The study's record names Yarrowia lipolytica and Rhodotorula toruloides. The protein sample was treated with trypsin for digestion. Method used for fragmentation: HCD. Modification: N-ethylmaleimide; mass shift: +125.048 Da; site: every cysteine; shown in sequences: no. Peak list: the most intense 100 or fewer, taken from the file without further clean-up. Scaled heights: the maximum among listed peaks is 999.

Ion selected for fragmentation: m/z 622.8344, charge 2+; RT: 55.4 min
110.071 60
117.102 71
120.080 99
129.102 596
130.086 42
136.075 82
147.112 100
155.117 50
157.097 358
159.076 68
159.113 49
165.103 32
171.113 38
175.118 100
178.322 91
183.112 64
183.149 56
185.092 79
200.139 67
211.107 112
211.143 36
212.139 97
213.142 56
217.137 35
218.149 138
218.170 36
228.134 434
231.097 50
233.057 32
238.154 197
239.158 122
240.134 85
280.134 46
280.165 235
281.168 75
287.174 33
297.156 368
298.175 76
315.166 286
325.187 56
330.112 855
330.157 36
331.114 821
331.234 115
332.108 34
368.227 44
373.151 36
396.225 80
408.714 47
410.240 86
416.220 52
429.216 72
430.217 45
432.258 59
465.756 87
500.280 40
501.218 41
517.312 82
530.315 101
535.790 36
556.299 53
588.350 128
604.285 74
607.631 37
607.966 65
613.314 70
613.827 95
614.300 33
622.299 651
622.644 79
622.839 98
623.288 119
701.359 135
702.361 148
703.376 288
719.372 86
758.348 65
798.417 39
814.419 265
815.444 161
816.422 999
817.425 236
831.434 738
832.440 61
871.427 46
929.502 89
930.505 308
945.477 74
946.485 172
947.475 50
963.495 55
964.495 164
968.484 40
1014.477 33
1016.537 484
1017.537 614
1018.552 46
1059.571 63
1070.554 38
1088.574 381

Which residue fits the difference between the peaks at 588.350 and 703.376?
The two peaks differ by 115.026; this matches aspartate (D), residue mass 115.027.

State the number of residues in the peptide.
12 residues.

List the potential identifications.
1. GVASVQDAWLAK (very high)

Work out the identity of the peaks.
y7 = 831.434, y9 = 1017.537, a2 = 129.102, b3 = 228.134, y10 = 1088.574, b4-18 = 297.156, b2 = 157.097, y8 = 930.505, y6 = 703.376, b4 = 315.166, y7-17 = 814.419, y2 = 218.149, y5 = 588.350, y3 = 331.234, y1 = 147.112, precursor(2+) = 622.839, precursor-18(2+) = 613.827, y8(2+) = 465.756, y4 = 517.312, b5-18 = 396.225, internal AS = 159.076, a3 = 200.139, y7+i = 832.440, y7(2+) = 416.220, y1-17 = 130.086, y4-17 = 500.280, internal VA = 171.113, y10-18 = 1070.554, y10-18(2+) = 535.790, internal DAW = 373.151